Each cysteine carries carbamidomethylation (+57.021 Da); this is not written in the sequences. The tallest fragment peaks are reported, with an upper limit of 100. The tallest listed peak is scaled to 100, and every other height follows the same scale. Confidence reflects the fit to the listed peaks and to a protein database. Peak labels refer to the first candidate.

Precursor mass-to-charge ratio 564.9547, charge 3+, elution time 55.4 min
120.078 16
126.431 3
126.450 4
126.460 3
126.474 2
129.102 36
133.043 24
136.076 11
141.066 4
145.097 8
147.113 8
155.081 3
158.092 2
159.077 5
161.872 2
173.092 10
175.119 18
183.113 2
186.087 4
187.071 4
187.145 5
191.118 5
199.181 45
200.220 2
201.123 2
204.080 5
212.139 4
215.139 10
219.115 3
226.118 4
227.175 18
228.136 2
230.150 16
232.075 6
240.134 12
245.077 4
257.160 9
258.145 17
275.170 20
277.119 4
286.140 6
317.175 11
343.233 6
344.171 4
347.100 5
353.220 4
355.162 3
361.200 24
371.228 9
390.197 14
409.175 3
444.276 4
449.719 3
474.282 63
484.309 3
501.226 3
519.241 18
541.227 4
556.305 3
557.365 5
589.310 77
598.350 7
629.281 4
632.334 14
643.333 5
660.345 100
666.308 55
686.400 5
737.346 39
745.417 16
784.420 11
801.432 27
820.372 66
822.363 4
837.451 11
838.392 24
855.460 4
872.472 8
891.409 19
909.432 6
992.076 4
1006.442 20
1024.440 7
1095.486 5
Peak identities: 147.113 y1 +K; 275.170 y2 +Q; 390.197 y3 +D; 519.241 y4 +E; 666.308 y5 +F; 737.346 y6 +A; 838.392 y7 +T; 909.432 y8 +A; 1024.440 y9 +D; 1095.486 y10 +A; 227.175 b2 +IL; 371.228 b4 +GS; 484.309 b5 +L; 598.350 b6 +N; 784.420 b8 +AD; 855.460 b9 +A; 129.102 y1-H2O; 257.160 y2-H2O; 258.145 y2-NH3; 501.226 y4-H2O; 820.372 y7-H2O; 891.409 y8-H2O; 1006.442 y9-H2O; 353.220 b4-H2O; 837.451 b9-H2O; 199.181 a2
Matches:
  ILGSLNADATAFEDQK [0.99]
Molecular formula: C73H117N19O27; Error: +3.3 ppm; Intensity explained: 44%; Backbone bonds with an ion: 13 of 15; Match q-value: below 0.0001; Order taken from the database: G3-S4
Probably mixed in: TKLTLEDACADLWR (3+, m/z 564.62): 175.119 y1; 230.150 b2; 343.233 b3; 361.200 y2; 474.282 y3; 557.365 b5; 589.310 y4; 660.345 y5; 801.432 b7; 872.472 b8

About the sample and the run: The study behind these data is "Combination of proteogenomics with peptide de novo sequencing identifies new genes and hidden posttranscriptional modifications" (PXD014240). The biological material was derived from Sordaria macrospora. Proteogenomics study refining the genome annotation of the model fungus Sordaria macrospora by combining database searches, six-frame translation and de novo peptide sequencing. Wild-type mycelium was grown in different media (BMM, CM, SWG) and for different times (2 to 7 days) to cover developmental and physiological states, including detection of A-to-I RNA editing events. Sample details: strain: R19027 (wild type); genotype: wild type; genome: PRJNA391581; material: mycelium; time: 7 days; medium: BMM liquid medium; method: trypsin digestion, pH 8. Proteolytic enzyme: trypsin.